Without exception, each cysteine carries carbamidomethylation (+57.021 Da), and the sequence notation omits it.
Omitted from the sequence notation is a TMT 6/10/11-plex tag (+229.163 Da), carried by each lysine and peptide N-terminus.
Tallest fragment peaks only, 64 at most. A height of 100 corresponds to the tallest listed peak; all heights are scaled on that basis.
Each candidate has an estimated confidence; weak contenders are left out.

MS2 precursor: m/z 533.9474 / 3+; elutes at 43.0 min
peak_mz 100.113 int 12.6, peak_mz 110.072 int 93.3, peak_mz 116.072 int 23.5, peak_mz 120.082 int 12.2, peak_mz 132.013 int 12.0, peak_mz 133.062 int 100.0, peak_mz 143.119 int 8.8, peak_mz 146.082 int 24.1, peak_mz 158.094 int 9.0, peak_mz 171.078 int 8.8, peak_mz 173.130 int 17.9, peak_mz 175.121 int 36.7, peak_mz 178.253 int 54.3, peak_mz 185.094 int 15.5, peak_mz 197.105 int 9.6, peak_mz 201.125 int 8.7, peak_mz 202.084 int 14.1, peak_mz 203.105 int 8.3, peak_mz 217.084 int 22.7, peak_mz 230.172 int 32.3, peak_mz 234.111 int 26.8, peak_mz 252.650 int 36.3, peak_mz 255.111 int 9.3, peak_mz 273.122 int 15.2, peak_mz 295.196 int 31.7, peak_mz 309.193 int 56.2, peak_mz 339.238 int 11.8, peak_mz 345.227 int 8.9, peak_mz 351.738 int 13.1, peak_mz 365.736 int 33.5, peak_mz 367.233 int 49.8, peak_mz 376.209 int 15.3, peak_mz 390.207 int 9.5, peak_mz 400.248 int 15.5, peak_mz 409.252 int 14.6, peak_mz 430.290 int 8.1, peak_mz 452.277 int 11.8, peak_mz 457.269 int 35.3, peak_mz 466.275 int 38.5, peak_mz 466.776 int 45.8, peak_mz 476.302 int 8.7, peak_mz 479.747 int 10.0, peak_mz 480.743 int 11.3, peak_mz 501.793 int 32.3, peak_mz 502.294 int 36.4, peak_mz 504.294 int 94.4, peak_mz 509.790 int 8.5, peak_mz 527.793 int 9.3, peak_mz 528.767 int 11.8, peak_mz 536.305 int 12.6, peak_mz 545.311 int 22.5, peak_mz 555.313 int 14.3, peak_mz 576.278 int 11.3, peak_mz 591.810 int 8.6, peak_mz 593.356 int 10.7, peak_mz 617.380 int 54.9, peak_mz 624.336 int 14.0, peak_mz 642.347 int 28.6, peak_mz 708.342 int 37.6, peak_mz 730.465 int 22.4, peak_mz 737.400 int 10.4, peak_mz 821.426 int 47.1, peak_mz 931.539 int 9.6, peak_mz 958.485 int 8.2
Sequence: HSTSHLM[+31.9898]AEAVR
Reliability: very likely, 90%
PTMs: dioxidation on M7
Formula: C63[13C]4H111N20[15N]O22S
Calculated mass: 1598.8038 Da
Precursor error: +10.4 ppm
Cleavages seen: 8 of 11
Protein: Threonine--tRNA ligase (thrS, B8FZH0)
Protein positions: 74-85
Observed mass: 1598.820 Da
Residues whose order the peaks leave open: S2-T3, A8-E9, A10-V11
Fragment annotation:
immonium H: 110.07
y1-NH3: 158.09
y1: 175.12
whole tag: 230.17
a1: 339.24
y3: 345.23
b1: 367.23
b5++: 390.21
y8++: 479.75
y5: 545.31
b3: 555.31
b4-H2O: 624.34
b4: 642.35
y6: 708.34
y7: 821.43
y8: 958.49

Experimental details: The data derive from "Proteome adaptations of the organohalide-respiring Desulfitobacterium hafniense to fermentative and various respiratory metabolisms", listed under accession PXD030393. Sample: Desulfitobacterium hafniense DCB-2. Experimental condition: strain: DCB-2; material: cells; extract: OFF-Gel peptide fraction; fraction: 09. Digestion enzyme: trypsin. Setup: Orbitrap Fusion Lumos, HCD.